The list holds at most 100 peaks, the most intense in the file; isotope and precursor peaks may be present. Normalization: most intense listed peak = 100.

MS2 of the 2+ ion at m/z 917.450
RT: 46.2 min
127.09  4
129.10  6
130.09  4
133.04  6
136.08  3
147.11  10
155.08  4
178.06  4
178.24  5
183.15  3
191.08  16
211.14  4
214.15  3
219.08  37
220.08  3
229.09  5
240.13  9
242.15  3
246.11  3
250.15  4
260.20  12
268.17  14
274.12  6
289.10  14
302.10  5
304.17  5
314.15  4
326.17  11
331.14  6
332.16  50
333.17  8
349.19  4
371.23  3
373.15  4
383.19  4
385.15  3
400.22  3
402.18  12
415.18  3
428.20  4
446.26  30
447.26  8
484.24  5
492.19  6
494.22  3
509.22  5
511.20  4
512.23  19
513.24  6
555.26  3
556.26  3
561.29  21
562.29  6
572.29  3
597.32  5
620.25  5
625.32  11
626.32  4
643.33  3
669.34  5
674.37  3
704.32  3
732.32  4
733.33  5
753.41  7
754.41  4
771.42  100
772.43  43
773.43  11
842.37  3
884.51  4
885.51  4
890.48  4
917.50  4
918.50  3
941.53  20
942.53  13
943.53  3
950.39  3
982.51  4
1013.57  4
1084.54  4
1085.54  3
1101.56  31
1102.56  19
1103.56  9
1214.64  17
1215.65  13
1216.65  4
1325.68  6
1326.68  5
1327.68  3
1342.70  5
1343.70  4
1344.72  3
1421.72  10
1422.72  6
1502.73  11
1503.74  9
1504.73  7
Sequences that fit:
#1 M(ox)ALC(cam)QLC(cam)GLPLDGELK (prob. 99%)
Elemental formula: C77H132N20O25S3
Intensity explained: 86%
Backbone bonds with an ion: 13 of 15
Protein match: Alkaline protease (CTI18_12775, A0A2G8I8J5)
Location: 275-290
Species: Prevotella intermedia
Precursor neutral mass: 1832.885 Da
Ion assignments:
ion	m/z
y1-H2O	129.10
y1-NH3	130.09
immonium C(cam)	133.04
y1	147.11
b2-CH4SO	155.08
internal LP-CO	183.15
a2	191.08
internal LP	211.14
internal QL-CO	214.15
b2	219.08
b2 isotope	220.08
internal QL	242.15
y2	260.20
b3-CH4SO	268.17
internal LC(cam)	274.12
internal C(cam)Q	289.10
internal DGE	302.10
a3	304.17
b3-H2O	314.15
internal PLD	326.17
internal LC(cam)G	331.14
b3	332.16
b3 isotope	333.17
y3-H2O	371.23
internal PLDG	383.19
internal LC(cam)Q	402.18
internal LDGE	415.18
b4-CH4SO	428.20
y4	446.26
y4 isotope	447.26
b4	492.19
internal PLDGE	512.23
internal PLDGE isotope	513.24
b5-CH4SO	556.26
y5	561.29
y5 isotope	562.29
b5	620.25
internal PLDGEL	625.32
internal PLDGEL isotope	626.32
b6-CH4SO	669.34
y6	674.37
b6	733.33
y7-H2O	753.41
y7-H2O isotope	754.41
y7	771.42
y7 isotope	772.43
y7 2nd isotope	773.43
y8	884.51
y8 isotope	885.51
y9	941.53
y9 isotope	942.53
y9 2nd isotope	943.53
b8	950.39
y10-NH3	1084.54
y10-NH3 isotope	1085.54
y10	1101.56
y10 isotope	1102.56
y10 2nd isotope	1103.56
y11	1214.64
y11 isotope	1215.65
y11 2nd isotope	1216.65
y12-NH3	1325.68
y12-NH3 isotope	1326.68
y12-NH3 2nd isotope	1327.68
y12	1342.70
y12 isotope	1343.70
y13	1502.73
y13 isotope	1503.74
y13 2nd isotope	1504.73

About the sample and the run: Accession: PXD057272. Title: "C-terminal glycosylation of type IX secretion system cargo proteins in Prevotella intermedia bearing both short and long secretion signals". Species sampled: Prevotella intermedia ATCC 25611 = DSM 20706. Conditions of this sample: strain: ATCC 25611; medium: brain-heart infusion and tryptic soy broth with hemin, vitamin K and cysteine; time: 24 h growth. Peptides were generated by digestion with trypsin. These spectra were measured on Orbitrap Fusion Lumos.